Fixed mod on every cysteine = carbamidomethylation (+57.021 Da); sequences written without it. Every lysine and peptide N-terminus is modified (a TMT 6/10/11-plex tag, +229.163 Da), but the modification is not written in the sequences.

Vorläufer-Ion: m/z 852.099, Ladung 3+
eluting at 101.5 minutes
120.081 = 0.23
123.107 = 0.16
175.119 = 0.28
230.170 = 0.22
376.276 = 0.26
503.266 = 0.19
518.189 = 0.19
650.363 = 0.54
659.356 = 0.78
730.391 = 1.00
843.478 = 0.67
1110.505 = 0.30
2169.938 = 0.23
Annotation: 175.119 is y1 +R, 650.363 is y5, 1110.505 is y9, 659.356 is b4, 730.391 is b5 +A, 843.478 is b6 +L, 120.081 is Imm-F, 230.170 is tag ion
Proposed peptide: SVNEALNNLFISEEDYQALR
Confidence: fairly confident
Mods: only the fixed ones; Molecular formula: C109[13C]4H177N28[15N]O38; Monoisotopic mass: 2553.2914 Da; Observed mass: 2553.275 Da; Stretches of unproven order: S1-E4, N7-I11, S12-D15, Y16-L19

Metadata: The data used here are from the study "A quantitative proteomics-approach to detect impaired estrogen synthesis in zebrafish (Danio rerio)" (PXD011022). Sample organism: Danio rerio. Recorded for this sample: material: liver; time: 21 days exposure. The proteins underwent trypsin digestion. Mass spectrometer used: Q Exactive.